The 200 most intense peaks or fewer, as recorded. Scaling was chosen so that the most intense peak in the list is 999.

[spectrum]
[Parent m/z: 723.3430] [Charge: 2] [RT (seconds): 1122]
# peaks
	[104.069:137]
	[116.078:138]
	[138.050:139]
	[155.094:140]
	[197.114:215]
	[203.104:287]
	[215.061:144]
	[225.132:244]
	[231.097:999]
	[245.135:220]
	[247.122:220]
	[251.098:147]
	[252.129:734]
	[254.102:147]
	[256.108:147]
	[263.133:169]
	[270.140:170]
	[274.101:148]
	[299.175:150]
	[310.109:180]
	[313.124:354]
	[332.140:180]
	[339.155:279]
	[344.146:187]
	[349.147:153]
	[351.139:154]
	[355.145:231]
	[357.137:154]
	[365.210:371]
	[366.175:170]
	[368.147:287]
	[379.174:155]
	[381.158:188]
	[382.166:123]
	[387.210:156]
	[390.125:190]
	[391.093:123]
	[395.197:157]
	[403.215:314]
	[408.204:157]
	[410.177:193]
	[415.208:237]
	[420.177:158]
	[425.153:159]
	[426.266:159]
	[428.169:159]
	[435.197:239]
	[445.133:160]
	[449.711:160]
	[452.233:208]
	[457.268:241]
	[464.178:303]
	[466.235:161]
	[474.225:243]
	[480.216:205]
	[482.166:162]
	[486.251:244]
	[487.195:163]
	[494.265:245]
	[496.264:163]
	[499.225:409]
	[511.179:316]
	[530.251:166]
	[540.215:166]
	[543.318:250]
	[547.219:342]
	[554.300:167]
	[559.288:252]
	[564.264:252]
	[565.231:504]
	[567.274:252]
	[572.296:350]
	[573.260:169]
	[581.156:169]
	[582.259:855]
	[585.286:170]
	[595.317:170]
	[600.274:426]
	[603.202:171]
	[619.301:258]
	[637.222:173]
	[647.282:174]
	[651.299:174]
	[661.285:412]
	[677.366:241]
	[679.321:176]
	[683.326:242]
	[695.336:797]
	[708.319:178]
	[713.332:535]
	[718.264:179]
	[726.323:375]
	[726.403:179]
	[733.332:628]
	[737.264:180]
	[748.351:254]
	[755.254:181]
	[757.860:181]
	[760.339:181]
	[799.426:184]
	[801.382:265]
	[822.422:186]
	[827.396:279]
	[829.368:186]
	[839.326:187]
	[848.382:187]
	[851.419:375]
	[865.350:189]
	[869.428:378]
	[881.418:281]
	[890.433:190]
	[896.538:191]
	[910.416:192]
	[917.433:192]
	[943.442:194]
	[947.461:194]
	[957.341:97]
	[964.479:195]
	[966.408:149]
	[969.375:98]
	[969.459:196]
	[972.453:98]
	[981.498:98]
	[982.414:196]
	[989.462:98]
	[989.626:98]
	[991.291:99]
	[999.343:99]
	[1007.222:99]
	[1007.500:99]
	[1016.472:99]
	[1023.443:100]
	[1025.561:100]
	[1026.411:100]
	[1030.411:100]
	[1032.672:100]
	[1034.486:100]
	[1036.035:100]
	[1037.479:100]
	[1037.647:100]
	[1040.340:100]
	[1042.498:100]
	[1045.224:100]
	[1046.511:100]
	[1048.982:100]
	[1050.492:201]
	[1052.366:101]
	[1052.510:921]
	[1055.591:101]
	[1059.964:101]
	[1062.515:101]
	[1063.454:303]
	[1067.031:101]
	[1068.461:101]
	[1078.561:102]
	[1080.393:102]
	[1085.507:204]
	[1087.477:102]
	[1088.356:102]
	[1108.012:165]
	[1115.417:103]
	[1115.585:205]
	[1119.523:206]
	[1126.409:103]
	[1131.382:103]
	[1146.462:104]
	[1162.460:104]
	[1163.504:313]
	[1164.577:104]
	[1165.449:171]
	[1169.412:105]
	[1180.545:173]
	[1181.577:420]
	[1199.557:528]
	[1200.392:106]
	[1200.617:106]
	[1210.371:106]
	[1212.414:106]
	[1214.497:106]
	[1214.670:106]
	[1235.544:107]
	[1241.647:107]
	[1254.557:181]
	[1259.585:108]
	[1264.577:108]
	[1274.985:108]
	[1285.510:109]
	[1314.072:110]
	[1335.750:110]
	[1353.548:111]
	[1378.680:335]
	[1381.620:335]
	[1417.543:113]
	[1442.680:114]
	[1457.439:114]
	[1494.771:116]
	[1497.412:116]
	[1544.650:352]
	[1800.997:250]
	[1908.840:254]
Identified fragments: 619.301 y6, 733.332 y7, 947.461 y9, 499.225 b5, 600.274 b6, 827.396 b8, 969.459 b10, 1199.557 b12, 530.251 y5-H2O, 582.259 b6-H2O, 695.336 b7-H2O, 881.418 b9-NH3, 1052.510 b11-H2O
Proposed peptides:
1) ESNPATINAATELD (90%)
Modified residues: none | Elemental formula: C59H96N16O26 | Calculated mass: 1444.6682 Da | Error: +2.3 ppm | Explained intensity: 15% | Backbone bonds with an ion: 6 of 13 | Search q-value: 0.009 | From protein: Tenascin (TNC, P24821) | Organism: Homo sapiens | Order taken from the database: E1-A5, T11-E12, L13-D14

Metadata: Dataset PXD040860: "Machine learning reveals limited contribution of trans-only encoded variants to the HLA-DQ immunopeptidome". The sample was sourced from Homo sapiens. The sample: run type: fraction series; strain: IHW09052; material: HLA-homozygous B lymphoblastoid cells; medium: RPMI with 15% fetal bovine serum and sodium pyruvate; extract: HLA-DQ-bound peptides (SPVL3 antibody affinity eluate); fraction: RP-HPLC fraction 19. Proteolytic digestion was not part of the sample preparation. The spectra were recorded on TripleTOF 5600.